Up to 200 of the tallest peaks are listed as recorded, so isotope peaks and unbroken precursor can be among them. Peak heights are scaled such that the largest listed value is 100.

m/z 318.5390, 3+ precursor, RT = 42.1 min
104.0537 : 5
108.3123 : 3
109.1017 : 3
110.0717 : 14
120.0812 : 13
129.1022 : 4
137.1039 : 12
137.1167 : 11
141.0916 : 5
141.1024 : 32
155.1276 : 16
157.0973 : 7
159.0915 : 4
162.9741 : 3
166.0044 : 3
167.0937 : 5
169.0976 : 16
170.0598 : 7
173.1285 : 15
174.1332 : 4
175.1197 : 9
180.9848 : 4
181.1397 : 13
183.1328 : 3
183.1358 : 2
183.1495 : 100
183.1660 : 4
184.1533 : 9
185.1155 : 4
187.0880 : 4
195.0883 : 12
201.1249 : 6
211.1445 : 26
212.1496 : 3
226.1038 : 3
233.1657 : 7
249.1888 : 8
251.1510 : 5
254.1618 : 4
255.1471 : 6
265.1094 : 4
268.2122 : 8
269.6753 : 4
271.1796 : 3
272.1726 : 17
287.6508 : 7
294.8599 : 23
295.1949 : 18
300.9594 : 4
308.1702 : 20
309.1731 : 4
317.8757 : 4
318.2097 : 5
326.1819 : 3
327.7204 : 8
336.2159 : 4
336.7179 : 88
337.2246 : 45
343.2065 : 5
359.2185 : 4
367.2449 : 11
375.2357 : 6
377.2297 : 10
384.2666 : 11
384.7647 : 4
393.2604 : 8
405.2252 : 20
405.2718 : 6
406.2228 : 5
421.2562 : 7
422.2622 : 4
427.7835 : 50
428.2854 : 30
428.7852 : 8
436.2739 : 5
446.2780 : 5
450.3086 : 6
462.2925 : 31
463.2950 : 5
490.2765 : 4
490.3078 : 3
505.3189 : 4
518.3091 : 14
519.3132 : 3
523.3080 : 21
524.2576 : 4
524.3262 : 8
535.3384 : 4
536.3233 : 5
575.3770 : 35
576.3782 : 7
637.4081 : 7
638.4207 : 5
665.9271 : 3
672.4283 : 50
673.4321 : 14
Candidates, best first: {"APLPLGHIK(+8.01)": 0.99}
Mods: a heavy SILAC label on K9 | Chemical formula: C39[13C]6H76N10[15N]2O10 | Precursor mass error: +0.2 ppm | Protein's organism: Homo sapiens | Precursor neutral mass: 952.595 Da | Residues the ladder does not order: none
Ion assignments:
m/z 110.07: immonium H
m/z 137.12: y1-H2O
m/z 141.10: a2
m/z 155.13: y1
m/z 169.10: b2
m/z 268.21: y2
m/z 294.86: y8 3+
m/z 295.19: y8 3+ isotope
m/z 308.17: internal LGH
m/z 309.17: internal LGH isotope
m/z 336.72: y6 2+
m/z 393.26: y7 2+
m/z 405.23: internal PLGH
m/z 405.27: y3
m/z 421.26: internal LGHI
m/z 422.26: internal LGHI isotope
m/z 462.29: y4
m/z 463.30: y4 isotope
m/z 518.31: internal PLGHI
m/z 519.31: internal PLGHI isotope
m/z 575.38: y5
m/z 576.38: y5 isotope
m/z 672.43: y6
m/z 673.43: y6 isotope

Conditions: Source organism: Homo sapiens. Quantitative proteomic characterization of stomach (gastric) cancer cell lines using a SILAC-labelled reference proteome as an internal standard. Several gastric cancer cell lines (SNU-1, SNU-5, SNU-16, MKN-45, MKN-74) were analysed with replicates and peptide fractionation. Sample details: strain: SNU-1; material: cells; health: stomach cancer; fraction: fraction 7. Digestion was done with trypsin. Data were collected with HCD fragmentation on Q Exactive.